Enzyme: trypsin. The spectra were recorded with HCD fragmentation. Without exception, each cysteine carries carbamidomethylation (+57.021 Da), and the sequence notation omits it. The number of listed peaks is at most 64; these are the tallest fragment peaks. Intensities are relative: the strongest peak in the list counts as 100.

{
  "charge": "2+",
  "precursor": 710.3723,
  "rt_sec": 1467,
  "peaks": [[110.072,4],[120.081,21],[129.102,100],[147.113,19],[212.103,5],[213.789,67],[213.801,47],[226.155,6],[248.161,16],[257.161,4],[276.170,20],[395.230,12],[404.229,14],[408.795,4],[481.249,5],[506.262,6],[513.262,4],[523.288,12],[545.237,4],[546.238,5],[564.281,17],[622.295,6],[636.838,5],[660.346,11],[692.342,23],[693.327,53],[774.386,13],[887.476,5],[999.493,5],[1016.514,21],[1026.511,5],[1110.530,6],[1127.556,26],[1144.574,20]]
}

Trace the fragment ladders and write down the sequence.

The precursor ion (m/z 710.3723, charge 2+) has a neutral mass of 1418.730 Da.

The y series goes from the C-terminus, and its starting value is water plus a proton (19.018):
y1 147.113: +128.095 = K
y2 248.161: +101.048 = T
y3 395.230: +147.069 = F
y4 523.288: +128.058 = Q
y5 660.346: +137.058 = H
y6 774.386: +114.040 = N
y7 887.476: +113.090 = L/I
y8 1016.514: +129.038 = E
y9 1144.574: +128.060 = Q
Last y ion to whole peptide (MH+): 275.16 = a gap that may be F + K (this step gives no order)

b series, read from the N-terminus, starting from a proton (1.007):
b2 276.170: +275.163 = a gap that may be F + K (this step gives no order)
b3 404.229: +128.059 = Q

From these steps alone: [275.163 Da]QELNHQFTK. L = Leu or Ile.

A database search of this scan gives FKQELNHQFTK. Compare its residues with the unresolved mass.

275.163 Da is FK, whose residues add up to 275.163.
The whole peptide comes to 1418.731 Da, against 1418.730 measured.

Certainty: high
Interpreted peaks: 147.113 y1; 248.161 y2; 395.230 y3; 523.288 y4; 660.346 y5; 774.386 y6; 887.476 y7; 1016.514 y8; 1144.574 y9; 636.838 y10++; 276.170 b2; 404.229 b3; 513.262 b8++; 129.102 y1-H2O; 506.262 y4-NH3; 999.493 y8-NH3; 1127.556 y9-NH3; 564.281 y9-NH3++; 257.161 KQ internal; 110.072 imm. H; 120.081 imm. F